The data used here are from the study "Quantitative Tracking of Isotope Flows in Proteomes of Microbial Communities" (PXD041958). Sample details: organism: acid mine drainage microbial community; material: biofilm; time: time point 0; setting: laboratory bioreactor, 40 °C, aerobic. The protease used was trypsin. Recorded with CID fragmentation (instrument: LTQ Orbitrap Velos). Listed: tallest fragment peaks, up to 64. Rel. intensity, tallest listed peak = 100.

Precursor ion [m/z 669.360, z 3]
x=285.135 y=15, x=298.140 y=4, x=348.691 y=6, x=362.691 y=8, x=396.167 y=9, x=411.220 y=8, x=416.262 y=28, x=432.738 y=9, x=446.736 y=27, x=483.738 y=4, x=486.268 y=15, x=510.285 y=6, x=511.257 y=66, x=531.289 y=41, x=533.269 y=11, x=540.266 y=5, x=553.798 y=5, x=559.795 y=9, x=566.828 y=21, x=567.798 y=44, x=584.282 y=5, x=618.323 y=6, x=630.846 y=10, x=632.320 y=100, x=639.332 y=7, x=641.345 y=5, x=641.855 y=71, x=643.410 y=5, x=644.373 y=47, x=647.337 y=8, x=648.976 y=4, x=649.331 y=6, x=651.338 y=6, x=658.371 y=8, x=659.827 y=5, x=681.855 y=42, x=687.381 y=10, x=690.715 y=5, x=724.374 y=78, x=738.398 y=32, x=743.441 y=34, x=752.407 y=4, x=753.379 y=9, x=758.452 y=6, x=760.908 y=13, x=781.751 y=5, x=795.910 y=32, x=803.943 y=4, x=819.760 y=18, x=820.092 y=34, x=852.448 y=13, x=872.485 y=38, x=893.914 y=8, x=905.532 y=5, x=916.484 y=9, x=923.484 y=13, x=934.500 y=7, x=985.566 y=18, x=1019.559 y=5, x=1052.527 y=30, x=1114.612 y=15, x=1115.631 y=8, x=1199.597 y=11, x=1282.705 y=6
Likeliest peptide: TRVETHPAELEVLDIQR (prob. 99%)
Modified residues: none
Calculated mass: 2005.0593 Da
Explained intensity: 70%
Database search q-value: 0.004
Observed mass: 2005.058 Da
Termini: one end was not made by the enzyme
Stretches of unproven order: T1-E4, T5-H6
Labelled peaks: internal PAE at 298.140 | b6++ at 362.691 | b7++ at 411.220 | y3+ at 416.262 | b8++ at 446.736 | b4+ at 486.268 | b9++ at 511.257 | y4+ at 531.289 | internal PAELE at 540.266 | b10++ at 567.798 | b11++ at 632.320 | internal PAELEV at 639.332 | y11++ at 641.855 | y5+ at 644.373 | b12++ at 681.855 | b6+ at 724.374 | b13++ at 738.398 | y6+ at 743.441 | y13++ at 760.908 | b14++ at 795.910 | b15++ at 852.448 | y7+ at 872.485 | b16++ at 916.484 | y8+ at 985.566 | y9+ at 1114.612 | y11+ at 1282.705